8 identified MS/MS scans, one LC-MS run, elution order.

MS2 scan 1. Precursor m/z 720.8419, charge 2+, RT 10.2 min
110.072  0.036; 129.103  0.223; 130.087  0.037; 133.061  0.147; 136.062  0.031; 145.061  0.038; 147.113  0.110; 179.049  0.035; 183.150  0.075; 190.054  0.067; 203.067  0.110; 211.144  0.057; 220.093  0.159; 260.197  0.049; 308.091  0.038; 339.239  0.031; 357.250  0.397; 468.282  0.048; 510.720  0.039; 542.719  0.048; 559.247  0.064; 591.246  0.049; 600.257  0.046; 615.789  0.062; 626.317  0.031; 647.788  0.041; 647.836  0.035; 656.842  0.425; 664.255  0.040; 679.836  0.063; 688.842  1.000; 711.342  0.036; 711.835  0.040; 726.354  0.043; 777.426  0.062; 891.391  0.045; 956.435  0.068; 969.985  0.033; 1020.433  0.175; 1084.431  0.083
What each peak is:
y1 +K: 147.11
y2 +I: 260.20
y3 +P: 357.25
y7: 777.43
b6: 664.26
b10: 1084.43
b10++: 542.72
b11++ +P: 591.25
b12++ +I: 647.79
y1-H2O: 129.10
y1-NH3: 130.09
y3-H2O: 339.24
y4-H2O: 468.28
b6-CH4SO: 600.26
b9-CH4SO: 891.39
b10-CH4SO: 1020.43
precursor-CH4SO++: 688.84
precursor-H2O++: 711.84
Imm-H: 110.07
Proposed sequence: SNEVM[Oxidation]SPHGEPIK, 90%
Chemical formula: C60H97N17O22S

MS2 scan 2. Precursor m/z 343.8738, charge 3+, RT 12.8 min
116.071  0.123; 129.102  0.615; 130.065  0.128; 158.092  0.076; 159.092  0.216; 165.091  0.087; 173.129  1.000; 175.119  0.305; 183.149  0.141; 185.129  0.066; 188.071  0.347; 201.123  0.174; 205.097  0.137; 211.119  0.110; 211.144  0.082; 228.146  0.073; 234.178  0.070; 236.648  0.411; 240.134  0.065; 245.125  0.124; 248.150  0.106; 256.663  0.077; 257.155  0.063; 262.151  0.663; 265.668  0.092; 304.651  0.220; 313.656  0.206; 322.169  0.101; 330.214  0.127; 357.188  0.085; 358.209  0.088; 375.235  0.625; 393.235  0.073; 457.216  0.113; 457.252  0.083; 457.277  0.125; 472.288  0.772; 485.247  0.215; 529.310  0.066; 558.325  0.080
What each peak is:
y1 +R: 175.12
y2 +S: 262.15
y3 +L: 375.24
y4 +P: 472.29
y4++: 236.65
b2 +SL: 201.12
b4 +KQ: 457.28
b5 +T: 558.33
y1-NH3: 158.09
y2-NH3: 245.13
y3-NH3: 358.21
a2: 173.13
internal-PL-CO: 183.15
internal-PL: 211.14
Proposed sequence: SLKQTPLSR, 99%
Chemical formula: C44H80N14O14

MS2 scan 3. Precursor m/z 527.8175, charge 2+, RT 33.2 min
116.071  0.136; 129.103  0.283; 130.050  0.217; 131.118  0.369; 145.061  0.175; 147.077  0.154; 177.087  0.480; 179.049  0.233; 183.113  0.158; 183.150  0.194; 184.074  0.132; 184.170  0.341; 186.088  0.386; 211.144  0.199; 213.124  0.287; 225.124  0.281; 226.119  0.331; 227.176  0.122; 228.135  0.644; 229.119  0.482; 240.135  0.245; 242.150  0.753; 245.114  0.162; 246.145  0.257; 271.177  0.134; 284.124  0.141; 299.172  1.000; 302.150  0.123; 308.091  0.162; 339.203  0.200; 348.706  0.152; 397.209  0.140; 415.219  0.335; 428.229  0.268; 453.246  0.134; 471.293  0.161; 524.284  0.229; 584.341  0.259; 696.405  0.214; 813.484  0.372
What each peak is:
y2 +QV: 246.15
y5 +PQI: 584.34
y7 +KT: 813.48
b2 +IQ: 242.15
b4 +KT: 471.29
b6 +PQ: 696.41
b6++: 348.71
y2-H2O: 228.14
y2-NH3: 229.12
b2-NH3: 225.12
internal-PQI: 339.20
Proposed sequence: IQKTPQIQV, 99%
Chemical formula: C47H83N13O14

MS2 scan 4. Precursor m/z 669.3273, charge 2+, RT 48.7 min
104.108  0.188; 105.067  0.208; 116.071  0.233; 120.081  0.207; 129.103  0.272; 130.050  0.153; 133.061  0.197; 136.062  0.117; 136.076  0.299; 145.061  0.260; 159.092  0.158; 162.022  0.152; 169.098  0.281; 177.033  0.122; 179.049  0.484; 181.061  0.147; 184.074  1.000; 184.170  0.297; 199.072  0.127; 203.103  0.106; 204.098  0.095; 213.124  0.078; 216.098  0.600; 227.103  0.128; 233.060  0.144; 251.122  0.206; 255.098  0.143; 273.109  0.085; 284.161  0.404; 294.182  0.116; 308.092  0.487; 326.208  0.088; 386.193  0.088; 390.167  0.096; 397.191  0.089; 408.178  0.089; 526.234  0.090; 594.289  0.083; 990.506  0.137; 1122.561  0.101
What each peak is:
y1 +N: 133.06
y2 +A: 204.10
y5 +KDF: 594.29
y9: 1122.56
b2 +SQ: 216.10
b2-NH3: 199.07
Imm-F: 120.08
Imm-W: 159.09
Proposed sequence: SQWDKVKDFAN, 90%
Chemical formula: C60H88N16O19

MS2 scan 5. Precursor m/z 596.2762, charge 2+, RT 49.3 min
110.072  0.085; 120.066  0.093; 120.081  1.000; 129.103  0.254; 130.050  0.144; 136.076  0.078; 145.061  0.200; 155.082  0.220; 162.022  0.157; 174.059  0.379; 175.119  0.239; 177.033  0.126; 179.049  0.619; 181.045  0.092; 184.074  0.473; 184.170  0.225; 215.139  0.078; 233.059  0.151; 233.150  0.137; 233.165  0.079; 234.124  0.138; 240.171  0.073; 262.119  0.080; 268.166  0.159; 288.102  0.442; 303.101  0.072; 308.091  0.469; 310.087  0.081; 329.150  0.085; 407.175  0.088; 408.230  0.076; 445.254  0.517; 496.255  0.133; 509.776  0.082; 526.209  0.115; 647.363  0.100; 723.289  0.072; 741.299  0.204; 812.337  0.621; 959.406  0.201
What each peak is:
y1 +T: 120.07
y2 +I: 233.15
b1 +[Acetyl]-M: 174.06
b2 +N: 288.10
b4 +HT: 526.21
b6 +SQ: 741.30
b7 +A: 812.34
b8 +F: 959.41
y2-H2O: 215.14
b6-H2O: 723.29
Imm-H: 110.07
Imm-F: 120.08
Proposed sequence: [Acetyl]-MNHTSQAFIT, 99%
Chemical formula: C51H78N14O17S

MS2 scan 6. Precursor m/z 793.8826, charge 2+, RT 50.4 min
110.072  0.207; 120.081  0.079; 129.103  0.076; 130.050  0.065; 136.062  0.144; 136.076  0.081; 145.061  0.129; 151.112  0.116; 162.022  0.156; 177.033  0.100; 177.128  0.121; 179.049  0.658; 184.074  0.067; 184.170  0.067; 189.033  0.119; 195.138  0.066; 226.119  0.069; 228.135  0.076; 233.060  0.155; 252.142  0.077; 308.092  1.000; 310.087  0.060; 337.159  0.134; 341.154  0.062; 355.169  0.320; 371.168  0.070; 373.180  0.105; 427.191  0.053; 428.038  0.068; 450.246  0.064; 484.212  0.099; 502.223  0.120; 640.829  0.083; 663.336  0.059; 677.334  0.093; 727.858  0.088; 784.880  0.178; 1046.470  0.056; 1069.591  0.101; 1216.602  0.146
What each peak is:
y3 +HTN: 371.17
y9: 1046.47
b3 +GAV: 228.14
b12: 1216.60
b13++ +H: 677.33
b14++ +T: 727.86
precursor-H2O++: 784.88
Imm-H: 110.07
Proposed sequence: GAVEAISDRTCIHTN, 90%
Chemical formula: C64H107N21O24S

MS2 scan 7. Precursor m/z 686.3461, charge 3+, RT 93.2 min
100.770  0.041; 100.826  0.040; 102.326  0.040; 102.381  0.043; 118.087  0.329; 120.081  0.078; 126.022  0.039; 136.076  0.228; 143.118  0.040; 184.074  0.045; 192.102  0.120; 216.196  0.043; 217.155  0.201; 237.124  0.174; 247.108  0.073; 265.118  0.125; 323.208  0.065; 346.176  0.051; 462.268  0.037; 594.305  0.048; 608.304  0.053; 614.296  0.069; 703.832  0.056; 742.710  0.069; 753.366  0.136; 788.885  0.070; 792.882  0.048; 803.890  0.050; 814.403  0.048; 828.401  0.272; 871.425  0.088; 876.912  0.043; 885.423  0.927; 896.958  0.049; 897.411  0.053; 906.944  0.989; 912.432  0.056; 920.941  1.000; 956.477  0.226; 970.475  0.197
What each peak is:
y1 +V: 118.09
y2 +V: 217.16
y16++: 896.96
b2 +YT: 265.12
b7: 897.41
b13++: 792.88
b14++ +A: 828.40
b15++ +N: 885.42
b16++ +A: 920.94
b17++ +V: 970.48
b2-H2O: 247.11
b3-H2O: 346.18
b15-NH3++: 876.91
b16-NH3++: 912.43
a2: 237.12
Imm-F: 120.08
Imm-Y: 136.08
Proposed sequence: YTVFDRDNNRVGFANAVV, 90%
Chemical formula: C91H137N27O28

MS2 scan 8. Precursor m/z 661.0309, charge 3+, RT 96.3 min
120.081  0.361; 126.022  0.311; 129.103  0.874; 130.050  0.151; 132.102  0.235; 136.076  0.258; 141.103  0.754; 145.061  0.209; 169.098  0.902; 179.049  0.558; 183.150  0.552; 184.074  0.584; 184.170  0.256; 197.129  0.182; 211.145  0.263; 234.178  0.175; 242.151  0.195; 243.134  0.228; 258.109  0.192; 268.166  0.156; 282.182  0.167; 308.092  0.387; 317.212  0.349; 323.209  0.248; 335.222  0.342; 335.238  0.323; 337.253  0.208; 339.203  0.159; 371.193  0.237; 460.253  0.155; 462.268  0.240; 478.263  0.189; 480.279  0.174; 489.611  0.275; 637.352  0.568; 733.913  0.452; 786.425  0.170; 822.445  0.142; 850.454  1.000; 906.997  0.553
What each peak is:
y1 +L: 132.10
y13++: 786.43
y15++ +GA: 850.45
y16++ +L: 907.00
y17+++ +P: 637.35
b2 +AP: 169.10
b3 +L: 282.18
b4 +G: 339.20
y2-H2O: 243.13
y3-H2O: 371.19
a2: 141.10
internal-LGA: 242.15
internal-GAE: 258.11
internal-PLG: 268.17
Proposed sequence: APLGAELQESARQKLQEL, 90%
Chemical formula: C85H145N25O29

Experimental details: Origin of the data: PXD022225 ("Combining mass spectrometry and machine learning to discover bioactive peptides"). The sample was prepared from Mus musculus. Heat-stabilized tissue extracted with 0.5% acetic acid or 6 M urea, 10 kDa MWCO filtration, C8 StageTips, no reduction/alkylation; nano-LC C18 160 min gradient on Q Exactive/QE HF, top6 HCD DDA. No protease step here; the peptides were measured undigested. The experiment used HCD for fragmentation.